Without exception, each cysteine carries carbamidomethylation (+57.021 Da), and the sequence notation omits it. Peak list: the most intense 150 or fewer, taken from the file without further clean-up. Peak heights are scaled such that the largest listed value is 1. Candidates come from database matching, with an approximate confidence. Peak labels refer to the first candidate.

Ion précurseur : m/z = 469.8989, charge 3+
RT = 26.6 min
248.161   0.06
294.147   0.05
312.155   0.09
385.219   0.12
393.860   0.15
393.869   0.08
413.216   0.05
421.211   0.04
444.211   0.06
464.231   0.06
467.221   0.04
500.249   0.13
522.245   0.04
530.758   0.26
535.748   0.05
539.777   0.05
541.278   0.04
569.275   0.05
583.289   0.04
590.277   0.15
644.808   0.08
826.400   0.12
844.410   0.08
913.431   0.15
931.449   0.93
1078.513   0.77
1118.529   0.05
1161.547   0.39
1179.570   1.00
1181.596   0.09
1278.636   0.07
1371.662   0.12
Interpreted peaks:
mz,ion
248.161,y2 +TK
385.219,y3 +H
500.249,y4 +N(deam)
844.410,y7 +TDK
931.449,y8 +S
1078.513,y9 +F
1179.570,y10 +T
590.277,y10 2+
393.860,y10 3+
1278.636,y11 +V
826.400,y7-H2O
913.431,y8-H2O
530.758,y9-H2O 2+
1161.547,y10-H2O
312.155,b3-H2O
464.231,precursor-NH3 3+
Interpretation: EVTFSTDKN(deam)HTK - 99%
Modifications: deamidation on N9 | Precursor error: +5.0 ppm | Matched intensity: 83% | Bond coverage: 8 of 11 | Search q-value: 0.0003 | Protein: Uncharacterized protein (A0A6M4B7C4) | Order not shown by the fragments: T6-K8, T11-K12

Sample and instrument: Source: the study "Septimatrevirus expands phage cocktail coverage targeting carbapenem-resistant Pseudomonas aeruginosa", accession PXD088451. The enzyme used for digestion was trypsin. Source instrument: timsTOF HT.